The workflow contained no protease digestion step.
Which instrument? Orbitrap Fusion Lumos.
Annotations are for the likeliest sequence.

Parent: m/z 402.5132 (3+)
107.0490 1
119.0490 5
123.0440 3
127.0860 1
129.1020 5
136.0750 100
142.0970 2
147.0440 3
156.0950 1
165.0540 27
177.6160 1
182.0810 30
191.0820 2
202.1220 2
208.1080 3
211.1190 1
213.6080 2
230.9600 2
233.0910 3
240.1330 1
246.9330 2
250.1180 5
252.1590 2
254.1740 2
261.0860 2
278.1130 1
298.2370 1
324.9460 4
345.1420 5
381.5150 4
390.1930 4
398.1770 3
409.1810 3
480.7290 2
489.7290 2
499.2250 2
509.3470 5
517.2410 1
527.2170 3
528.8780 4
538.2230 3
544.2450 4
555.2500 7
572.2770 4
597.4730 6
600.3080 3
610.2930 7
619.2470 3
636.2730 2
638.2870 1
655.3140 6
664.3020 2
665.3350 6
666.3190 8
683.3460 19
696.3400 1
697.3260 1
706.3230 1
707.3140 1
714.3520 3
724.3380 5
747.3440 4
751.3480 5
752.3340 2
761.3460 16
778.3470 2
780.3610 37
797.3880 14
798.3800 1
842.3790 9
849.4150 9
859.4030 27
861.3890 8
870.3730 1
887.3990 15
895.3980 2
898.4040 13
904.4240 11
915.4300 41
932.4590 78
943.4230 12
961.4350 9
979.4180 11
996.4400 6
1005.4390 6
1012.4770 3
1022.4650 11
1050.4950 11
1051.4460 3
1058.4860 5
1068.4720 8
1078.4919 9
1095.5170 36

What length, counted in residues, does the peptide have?
It has 9 residues.

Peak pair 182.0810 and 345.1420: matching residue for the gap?
The interval measures 163.0610 and matches tyrosine (Y), residue mass 163.0633.

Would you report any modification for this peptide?
Yes, this peptide has oxidation on M1.

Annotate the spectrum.
imm Y at 136.0750 | y1 at 182.0810 | a2 at 191.0820 | y2 at 345.1420 | b5-64 at 555.2500 | b5 at 619.2470 | b6-64 at 683.3460 | b6 at 747.3440 | b7-64 at 797.3880 | b7 at 861.3890 | y8 at 1058.4860

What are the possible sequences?
M(+15.99)ARDEKNYY, firm, 98%

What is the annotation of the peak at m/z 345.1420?
m/z 345.1420 is due to y2, that is, the last 2 residues (YY), charge 1+.

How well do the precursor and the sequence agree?
Referenced to the computed m/z of 402.5134, the error is -0.4 ppm.